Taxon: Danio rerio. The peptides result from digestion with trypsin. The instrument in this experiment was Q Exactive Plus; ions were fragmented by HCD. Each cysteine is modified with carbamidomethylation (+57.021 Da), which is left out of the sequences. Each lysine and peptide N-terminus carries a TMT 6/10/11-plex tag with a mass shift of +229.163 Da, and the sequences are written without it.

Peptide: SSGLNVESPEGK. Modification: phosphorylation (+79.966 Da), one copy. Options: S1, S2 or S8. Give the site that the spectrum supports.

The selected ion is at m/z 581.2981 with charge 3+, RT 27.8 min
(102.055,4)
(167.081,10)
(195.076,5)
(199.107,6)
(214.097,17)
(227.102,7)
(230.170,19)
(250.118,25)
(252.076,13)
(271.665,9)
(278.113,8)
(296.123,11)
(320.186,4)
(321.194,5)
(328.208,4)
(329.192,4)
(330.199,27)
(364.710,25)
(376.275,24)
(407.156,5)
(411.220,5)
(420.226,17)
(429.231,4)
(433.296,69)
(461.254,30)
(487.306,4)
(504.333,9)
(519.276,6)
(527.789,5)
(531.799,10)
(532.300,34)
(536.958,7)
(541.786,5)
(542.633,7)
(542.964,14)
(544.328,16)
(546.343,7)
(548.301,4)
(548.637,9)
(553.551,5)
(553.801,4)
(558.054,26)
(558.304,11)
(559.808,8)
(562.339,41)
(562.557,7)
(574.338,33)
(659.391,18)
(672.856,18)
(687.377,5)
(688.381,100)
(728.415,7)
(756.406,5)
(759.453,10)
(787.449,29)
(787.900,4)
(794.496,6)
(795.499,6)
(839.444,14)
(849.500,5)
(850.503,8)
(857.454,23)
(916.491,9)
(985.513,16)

Judged by b3 at 461.254, b4 at 574.338 and b5 at 688.381, the fit is to S8 and not to S2. Placement on S8 fits b3 at 461.254, b4 at 574.338 and b5 at 688.381; placement on S1 does not. Assigned site S8: SSGLNVES(+79.97)PEGK.

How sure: 99%
Peaks accounted for: 688.38 is b5, 433.30 is y2, 562.34 is y3, 574.34 is b4, 461.25 is b3, 787.45 is b6, 330.20 is y4^2+, 364.71 is y5-H3PO4^2+, 376.28 is y1, 857.45 is y6-H3PO4, 230.17 is intact tag, 659.39 is y4, 985.51 is b8-H3PO4, 544.33 is y3-H2O, 759.45 is a6, 548.64 is precursor-H3PO4^3+, 916.49 is b7, 728.42 is y5-H3PO4, 546.34 is a4, 227.10 is int. PE, 199.11 is int. PE-CO, 321.19 is y4-H2O^2+, 102.06 is E immonium, 429.23 is y6-H3PO4^2+